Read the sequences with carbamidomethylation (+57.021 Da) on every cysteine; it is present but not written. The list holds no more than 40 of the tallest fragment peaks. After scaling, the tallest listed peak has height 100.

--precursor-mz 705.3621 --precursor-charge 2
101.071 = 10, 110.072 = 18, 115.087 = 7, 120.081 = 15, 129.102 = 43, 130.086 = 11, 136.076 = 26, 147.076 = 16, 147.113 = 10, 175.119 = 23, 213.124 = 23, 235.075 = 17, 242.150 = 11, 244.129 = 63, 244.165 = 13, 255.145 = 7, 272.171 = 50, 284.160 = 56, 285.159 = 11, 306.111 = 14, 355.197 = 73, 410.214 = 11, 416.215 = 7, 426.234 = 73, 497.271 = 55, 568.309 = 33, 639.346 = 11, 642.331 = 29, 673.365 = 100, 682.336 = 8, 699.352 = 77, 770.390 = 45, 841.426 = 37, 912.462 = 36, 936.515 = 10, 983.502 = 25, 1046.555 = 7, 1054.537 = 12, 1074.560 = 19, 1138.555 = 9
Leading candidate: [+43.0058]-AVAAAAAAAGPAGAGGGR
Confidence: fairly high, 90%
Formula: C57H96N22O20
Precursor error: -5.3 ppm
Protein: Beta-1-syntrophin (SNTB1, Q13884)
Protein positions: 2-19
Organism: Homo sapiens
Precursor neutral mass: 1408.710 Da
Peaks accounted for: 175.12 y1, 642.33 y8, 699.35 y9, 770.39 y10, 841.43 y11, 912.46 y12, 983.50 y13, 1054.54 y14, 242.15 internal-VAA

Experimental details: Material from Homo sapiens was analysed. Digestion: trypsin. The fragments were produced by HCD.